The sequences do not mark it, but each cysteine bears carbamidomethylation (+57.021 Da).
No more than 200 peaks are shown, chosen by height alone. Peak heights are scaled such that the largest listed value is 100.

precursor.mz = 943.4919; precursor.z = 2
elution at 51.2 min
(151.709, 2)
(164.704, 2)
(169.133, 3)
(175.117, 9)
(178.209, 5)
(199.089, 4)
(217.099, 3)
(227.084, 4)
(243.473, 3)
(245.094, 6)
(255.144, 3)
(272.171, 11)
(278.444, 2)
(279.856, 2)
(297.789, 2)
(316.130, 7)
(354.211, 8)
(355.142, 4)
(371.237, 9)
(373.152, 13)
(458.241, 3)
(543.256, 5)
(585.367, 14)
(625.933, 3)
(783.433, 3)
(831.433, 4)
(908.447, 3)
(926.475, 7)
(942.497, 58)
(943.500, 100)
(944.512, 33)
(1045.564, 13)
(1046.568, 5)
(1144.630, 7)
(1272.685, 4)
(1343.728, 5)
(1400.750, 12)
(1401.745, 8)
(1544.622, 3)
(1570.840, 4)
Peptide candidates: {"(+26)-M(ox)AAGLGAQVTIMDLSLPR": 0.85}
Modifications: an acetaldehyde adduct on the N-terminus and oxidation on M1; Monoisotopic mass: 1884.9801 Da; Matched intensity: 36%; Bond coverage: 12 of 17; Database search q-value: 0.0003; Protein's organism: Flavobacterium johnsoniae; Observed mass: 1884.969 Da; Residues the ladder does not order: M1-A2, T10-I11, M12-D13, L14-L16
Fragment ions:
y5	585.37
b4	373.15
y9	1045.56
y13	1400.75
y2	272.17
y1	175.12
y13 iso1	1401.75
y10	1144.63
b3	316.13
b2	245.09
y9 iso1	1046.57
b6	543.26
y12	1343.73
b2-H2O	227.08
y7	831.43
y11	1272.69
y15	1570.84
b4-H2O	355.14
a2	217.10
y2-NH3	255.14

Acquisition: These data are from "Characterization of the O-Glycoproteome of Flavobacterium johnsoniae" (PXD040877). Sample: Flavobacterium johnsoniae UW101. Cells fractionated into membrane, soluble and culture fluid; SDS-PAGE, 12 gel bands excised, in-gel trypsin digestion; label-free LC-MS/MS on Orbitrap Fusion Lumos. Sample conditions: strain: UW101; material: soluble fraction; extract: SDS-PAGE gel bands, trypsin digest. The digesting enzyme was trypsin. Measured on Orbitrap Fusion Lumos.